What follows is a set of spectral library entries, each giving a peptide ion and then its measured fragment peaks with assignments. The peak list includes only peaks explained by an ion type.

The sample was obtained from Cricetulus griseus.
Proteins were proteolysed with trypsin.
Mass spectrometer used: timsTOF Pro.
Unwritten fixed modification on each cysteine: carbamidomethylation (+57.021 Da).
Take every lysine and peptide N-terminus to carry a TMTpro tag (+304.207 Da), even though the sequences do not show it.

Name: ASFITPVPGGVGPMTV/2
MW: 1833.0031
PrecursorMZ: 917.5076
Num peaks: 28
104.0540 38 immonium M
120.0820 85 immonium F
212.1030 162 PGG internal
219.1310 37 y2
286.1200 22 GPM internal
311.1700 61 VPGG internal
368.1920 37 PGGVG internal
376.2480 32 b1
447.2280 95 y4
463.2860 49 b2
486.2370 49 y5-H2O
504.2480 176 y5
592.3420 24 b3-H2O
610.3480 122 b3
723.4310 443 b4
796.4010 32 y9-H2O
806.4740 90 b5-H2O
814.4090 861 y9
824.4800 796 b5
903.5200 33 b6-H2O
908.9990 48 precursor-NH3^2+
992.6080 120 a7
1010.5300 77 y11
1020.6040 999 b7
1174.6801 40 b9
1231.6990 77 b10
1330.7590 95 b11
1387.7740 53 b12
Posterior probability: 0.99

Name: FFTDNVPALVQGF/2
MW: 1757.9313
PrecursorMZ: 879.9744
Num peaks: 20
120.0820 327 immonium F
166.0860 219 y1
282.1830 57 PAL internal
351.1650 61 y3
452.2770 50 b1
509.3090 16 PALVQ internal
599.3550 81 b2
682.3980 30 b3-H2O
700.3950 59 b3
731.4020 77 y7
815.4260 286 b4
901.4720 46 a5
912.4390 23 b5-NH3
929.4660 540 b5
1000.5420 84 a6
1028.5389 999 b6
1196.6210 55 b8
1309.7209 100 b9
1408.7830 17 b10
1593.8420 42 b12
Posterior probability: 0.99